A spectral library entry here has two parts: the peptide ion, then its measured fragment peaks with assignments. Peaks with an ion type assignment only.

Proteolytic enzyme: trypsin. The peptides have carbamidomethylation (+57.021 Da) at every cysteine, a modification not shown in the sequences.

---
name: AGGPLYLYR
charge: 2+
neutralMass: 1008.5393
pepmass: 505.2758
mz: [101.0710,129.0654,136.0754,175.1193,186.0864,212.1020,268.1660,321.1557,338.1819,412.7366,451.2658,614.3295,727.4128,824.4662,881.4868,938.5015]
rel_int: [165,105,174,278,50,114,87,68,110,273,395,1000,493,165,116,150]
annotation: ["a2","b2","imm. Y","y1","b3","int(GGP)","int(GPL)","y2-NH3","y2","y6 2+","y3","y4","y5","y6","y7","y8"]
Est. probability: 99%

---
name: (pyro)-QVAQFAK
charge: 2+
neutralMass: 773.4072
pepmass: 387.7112
mz: [101.0712,120.0811,129.1021,130.0865,147.1124,183.1130,200.1029,211.1101,218.1506,282.1441,299.1731,347.1726,365.2182,475.2642,476.2523,493.2761,564.3133]
rel_int: [96,213,345,228,353,1000,296,90,255,120,60,187,471,88,274,144,320]
annotation: ["imm. Q","imm. F","y1-H2O","y1-NH3","y1","a2","int(AQ)","b2","y2","b3","int(VAQ)","int(AQF)","y3","y4-H2O","y4-NH3","y4","y5"]
Est. probability: 99%